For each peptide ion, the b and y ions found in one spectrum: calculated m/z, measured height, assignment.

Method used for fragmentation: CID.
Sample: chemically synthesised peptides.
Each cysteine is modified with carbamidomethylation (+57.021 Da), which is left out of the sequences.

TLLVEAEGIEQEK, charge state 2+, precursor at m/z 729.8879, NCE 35
[215.139, 87] b2
[276.155, 55] y2
[328.223, 286] b3
[352.185, 4] y6^2
[404.214, 170] y3
[416.706, 2] y7^2
[427.292, 204] b4
[452.225, 6] y8^2
[533.257, 715] y4
[556.334, 163] b5
[566.280, 39] y10^2
[622.822, 389] y11^2
[627.371, 185] b6
[646.341, 175] y5
[679.364, 26] y12^2
[703.362, 984] y6
[756.414, 303] b7
[813.435, 144] b8
[832.405, 501] y7
[903.442, 681] y8
[926.519, 566] b9
[1032.484, 999] y9
[1055.562, 268] b10
[1131.553, 547] y10
[1183.620, 136] b11
[1244.637, 287] y11
[1312.663, 156] b12
[1357.721, 2] y12

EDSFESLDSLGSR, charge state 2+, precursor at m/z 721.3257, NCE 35
[245.077, 27] b2
[262.151, 50] y2
[319.172, 325] y3
[332.109, 45] b3
[374.203, 9] y7^2
[432.257, 154] y4
[479.177, 66] b4
[482.241, 9] y9^2
[519.289, 364] y5
[555.775, 43] y10^2
[599.291, 192] y11^2
[608.220, 203] b5
[634.315, 871] y6
[656.804, 22] y12^2
[695.252, 95] b6
[747.400, 329] y7
[808.336, 121] b7
[834.432, 999] y8
[923.363, 129] b8
[963.474, 462] y9
[1010.395, 47] b9
[1110.543, 112] y10
[1123.479, 104] b10
[1180.500, 55] b11
[1197.575, 105] y11
[1267.532, 40] b12
[1312.602, 3] y12

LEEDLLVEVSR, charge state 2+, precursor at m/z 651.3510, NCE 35
[243.134, 182] b2
[262.151, 159] y2
[295.169, 8] y5^2
[361.219, 212] y3
[372.177, 99] b3
[408.253, 8] y7^2
[487.203, 185] b4
[490.262, 858] y4
[530.288, 96] y9^2
[589.330, 999] y5
[594.809, 74] y10^2
[600.288, 380] b5
[702.414, 664] y6
[713.372, 614] b6
[812.440, 565] b7
[815.499, 195] y7
[930.525, 251] y8
[941.483, 216] b8
[1040.551, 236] b9
[1059.568, 685] y9
[1127.583, 104] b10
[1188.611, 21] y10

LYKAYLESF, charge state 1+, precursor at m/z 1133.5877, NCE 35
[382.161, 2] y3
[405.250, 33] b3
[476.287, 207] b4
[495.245, 6] y4
[639.350, 327] b5
[658.308, 23] y5
[729.345, 31] y6
[752.434, 597] b6
[857.440, 278] y7
[881.477, 999] b7
[968.509, 746] b8
[1020.504, 22] y8

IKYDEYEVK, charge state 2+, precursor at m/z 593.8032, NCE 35
[242.186, 106] b2
[246.181, 87] y2
[260.642, 1] b4^2
[375.224, 5] y3
[405.250, 51] b3
[406.695, 8] b6^2
[471.216, 1] b7^2
[473.214, 1] y7^2
[520.277, 51] b4
[537.261, 281] y8^2
[538.287, 66] y4
[649.319, 41] b5
[667.330, 73] y5
[782.357, 132] y6
[812.383, 13] b6
[941.425, 175] b7
[945.420, 999] y7
[1040.494, 65] b8
[1073.515, 14] y8

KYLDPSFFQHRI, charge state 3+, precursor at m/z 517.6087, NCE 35
[146.586, 1] b2^2
[203.128, 3] b3^2
[213.135, 20] y3^2
[277.164, 40] y4^2
[288.203, 95] y2
[292.166, 29] b2
[309.168, 5] b5^2
[350.698, 105] y5^2
[352.684, 5] b6^2
[405.250, 65] b3
[424.232, 235] y6^2
[425.262, 336] y3
[426.219, 60] b7^2
[467.748, 112] y7^2
[499.753, 87] b8^2
[516.275, 12] y8^2
[520.277, 25] b4
[553.320, 311] y4
[563.782, 24] b9^2
[573.788, 211] y9^2
[617.329, 7] b5
[630.330, 482] y10^2
[632.311, 40] b10^2
[700.389, 287] y5
[704.361, 134] b6
[710.362, 29] b11^2
[711.862, 999] y11^2
[847.457, 114] y6
[851.430, 126] b7
[934.489, 44] y7
[998.498, 21] b8
[1031.542, 37] y8
[1126.557, 8] b9
[1146.569, 10] y9

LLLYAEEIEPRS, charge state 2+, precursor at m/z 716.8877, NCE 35
[227.175, 82] b2
[262.151, 13] y2
[340.259, 106] b3
[359.204, 999] y3
[465.730, 2] y8^2
[488.246, 775] y4
[503.323, 58] b4
[547.262, 38] y9^2
[574.360, 115] b5
[601.330, 275] y5
[603.804, 268] y10^2
[660.346, 17] y11^2
[664.366, 155] b11^2
[703.403, 94] b6
[730.373, 217] y6
[832.445, 289] b7
[859.416, 419] y7
[930.453, 466] y8
[945.529, 597] b8
[1074.572, 709] b9
[1093.516, 389] y9
[1171.625, 15] b10
[1206.600, 197] y10
[1319.684, 4] y11

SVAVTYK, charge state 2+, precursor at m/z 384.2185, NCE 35
[147.113, 24] y1
[187.108, 310] b2
[258.145, 73] b3
[291.168, 6] y5^2
[310.176, 67] y2
[340.703, 63] y6^2
[357.213, 155] b4
[411.224, 85] y3
[458.261, 19] b5
[510.292, 128] y4
[581.329, 999] y5
[621.324, 20] b6
[680.398, 5] y6

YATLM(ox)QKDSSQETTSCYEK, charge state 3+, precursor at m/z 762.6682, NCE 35
[220.113, 8] y3^2
[235.108, 58] b2
[276.155, 35] y2
[300.128, 13] y4^2
[336.155, 81] b3
[394.168, 21] y6^2
[426.718, 27] b7^2
[439.219, 112] y3
[444.692, 69] y7^2
[449.239, 63] b4
[484.231, 91] b8^2
[509.213, 29] y8^2
[527.747, 61] b9^2
[571.263, 83] b10^2
[573.243, 203] y9^2
[596.275, 103] b5
[599.249, 233] y4
[616.759, 169] y10^2
[635.293, 447] b11^2
[660.275, 84] y11^2
[686.281, 753] y5
[699.814, 980] b12^2
[717.788, 188] y12^2
[724.333, 197] b6
[781.836, 94] y13^2
[787.329, 738] y6
[800.862, 126] b14^2
[844.378, 59] b15^2
[845.865, 180] y14^2
[852.428, 71] b7
[888.377, 999] y7
[924.393, 101] b16^2
[967.455, 186] b8
[975.925, 468] y16^2
[1017.419, 833] y8
[1054.487, 104] b9
[1061.967, 116] y18^2
[1070.446, 305] b18^2
[1141.519, 144] b10
[1145.478, 116] y9
[1232.510, 54] y10
[1269.578, 93] b11
[1319.542, 26] y11
[1398.621, 7] b12
[1434.569, 6] y12
[1600.716, 4] b14
[1687.748, 5] b15

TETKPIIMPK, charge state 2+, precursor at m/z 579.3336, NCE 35
[231.098, 123] b2
[244.166, 262] y2
[279.150, 18] b5^2
[301.191, 20] y5^2
[332.145, 75] b3
[375.206, 175] y3
[392.234, 28] b7^2
[413.765, 25] y7^2
[457.754, 78] b8^2
[460.240, 78] b4
[464.288, 934] y8^2
[488.290, 97] y4
[506.281, 110] b9^2
[528.810, 72] y9^2
[557.293, 455] b5
[601.374, 55] y5
[670.377, 77] b6
[698.427, 999] y6
[783.461, 137] b7
[826.522, 164] y7
[914.502, 515] b8
[927.570, 387] y8
[1011.554, 80] b9
[1056.612, 1] y9

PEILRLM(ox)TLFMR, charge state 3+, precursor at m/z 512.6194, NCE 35
[175.119, 16] y1
[227.103, 125] b2
[227.118, 125] y3^2
[283.660, 3] y4^2
[305.190, 22] b5^2
[306.159, 6] y2
[334.183, 4] y5^2
[340.187, 36] b3
[361.732, 6] b6^2
[435.249, 46] b7^2
[453.228, 40] y3
[453.271, 40] b4
[464.243, 10] y7^2
[485.773, 66] b8^2
[542.294, 61] y8^2
[542.315, 61] b9^2
[566.312, 27] y4
[598.836, 132] y9^2
[609.372, 8] b5
[655.378, 999] y10^2
[667.360, 29] y5
[681.370, 7] b11^2
[719.899, 515] y11^2
[722.456, 9] b6
[814.395, 5] y6
[869.491, 4] b7
[927.479, 6] y7
[970.539, 1] b8
[1083.580, 1] y8
[1083.623, 1] b9
[1230.692, 1] b10

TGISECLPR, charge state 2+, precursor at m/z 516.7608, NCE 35
[159.076, 17] b2
[175.119, 17] y1
[272.160, 362] b3
[272.172, 362] y2
[273.147, 19] y4^2
[337.668, 5] y5^2
[359.193, 42] b4
[381.184, 19] y6^2
[385.256, 71] y3
[437.726, 237] y7^2
[466.237, 23] y8^2
[488.235, 45] b5
[545.286, 191] y4
[648.266, 31] b6
[674.329, 181] y5
[761.350, 999] b7
[761.361, 999] y6
[858.403, 8] b8
[874.445, 57] y7
[931.467, 10] y8